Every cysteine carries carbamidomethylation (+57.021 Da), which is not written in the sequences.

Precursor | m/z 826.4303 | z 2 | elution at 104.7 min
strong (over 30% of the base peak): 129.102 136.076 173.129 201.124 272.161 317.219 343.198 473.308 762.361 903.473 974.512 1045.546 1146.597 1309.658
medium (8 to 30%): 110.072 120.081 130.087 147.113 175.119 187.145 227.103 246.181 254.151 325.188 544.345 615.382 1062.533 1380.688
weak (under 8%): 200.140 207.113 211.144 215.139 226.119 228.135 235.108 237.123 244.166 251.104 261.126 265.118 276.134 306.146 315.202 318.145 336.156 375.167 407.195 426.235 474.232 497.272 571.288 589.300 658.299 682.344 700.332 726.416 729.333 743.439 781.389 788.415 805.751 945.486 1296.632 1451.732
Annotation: y1 +K at 147.113, y2 +V at 246.181, y3 +A at 317.219, y5 +GV at 473.308, y6 +A at 544.345, y7 +A at 615.382, y8 +Q at 743.439, y9 +C at 903.473, y10 +A at 974.512, y11 +A at 1045.546, y12 +T at 1146.597, y13 +Y at 1309.658, y14 +A at 1380.688, y15 +A at 1451.732, b2 +SL at 201.124, b3 +A at 272.161, b4 +A at 343.198, y1-H2O at 129.102, y1-NH3 at 130.087, y8-NH3 at 726.416, y14-NH3^2 at 682.344, b3-H2O at 254.151, b4-H2O at 325.188, b6-H2O at 589.300, a2 at 173.129, a3 at 244.166, a4 at 315.202, internal-AY-CO at 207.113, internal-AGV at 228.135, internal-AY at 235.108, internal-YT-CO at 237.123, internal-YT at 265.118, internal-AAY at 306.146, internal-AYT-H2O at 318.145, internal-AYT at 336.156, internal-AAYT at 407.195, imm. Y at 136.076
Top hit: SLAAYTAACQAAGVAVK
Probability correct: 0.99
Chemical formula: C71H118N20O23S; Calculated monoisotopic mass: 1650.8399 Da; Mass error: +3.7 ppm; Intensity explained: 79%; Cleavages seen: 14 of 16; Protein: IgGFc-binding protein (FCGBP, Q9Y6R7); Species: Homo sapiens; Measured neutral mass: 1650.846 Da; Stretches of unproven order: S1-L2, G13-V14

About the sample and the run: Origin (species): Homo sapiens. Experimental condition: material: stimulated saliva; extract: LysC and trypsin digest; method: nano-LC C18 reversed phase, Q Exactive HF, top12 DDA HCD. The peptides come from proteins digested with trypsin. The fragmentation method was HCD.